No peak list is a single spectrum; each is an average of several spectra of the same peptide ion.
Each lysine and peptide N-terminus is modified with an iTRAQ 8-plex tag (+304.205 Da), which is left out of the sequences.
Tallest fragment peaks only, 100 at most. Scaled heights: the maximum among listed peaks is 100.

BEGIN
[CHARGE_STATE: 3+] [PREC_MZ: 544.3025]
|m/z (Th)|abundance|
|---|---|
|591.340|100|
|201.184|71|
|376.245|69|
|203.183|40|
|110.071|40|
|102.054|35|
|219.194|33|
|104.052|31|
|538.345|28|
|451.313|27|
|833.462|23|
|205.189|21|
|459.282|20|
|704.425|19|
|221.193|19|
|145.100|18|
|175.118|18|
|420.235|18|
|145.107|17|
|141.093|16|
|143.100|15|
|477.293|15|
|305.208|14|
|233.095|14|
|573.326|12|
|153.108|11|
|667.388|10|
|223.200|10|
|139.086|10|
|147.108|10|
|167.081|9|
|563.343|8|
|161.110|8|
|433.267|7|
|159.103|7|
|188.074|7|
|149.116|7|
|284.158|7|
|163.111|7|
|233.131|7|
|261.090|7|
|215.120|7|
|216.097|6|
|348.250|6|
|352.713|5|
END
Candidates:
  ATNLEMESK, 99%
PTMs: only the fixed ones; Chemical formula: C55[13C]14H119N17[15N]2O23S; From protein: ATP synthase subunit beta, chloroplastic (atpB, P19366); Residues: 487-495; Taxon: Arabidopsis thaliana; Stretches of unproven order: none
Annotation: 102.054: imm E, 104.052: imm M, 216.097: TN internal, 233.095: EM-28 internal, 261.090: EM internal, 305.208: intact tag, 348.250: a1, 376.245: b1, 451.313: y1, 459.282: b2-18, 477.293: b2, 538.345: y2, 563.343: a3, 573.326: b3-18, 591.340: b3, 667.388: y3, 704.425: b4, 833.462: b5

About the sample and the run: Species: Arabidopsis thaliana. The data were collected using HCD fragmentation.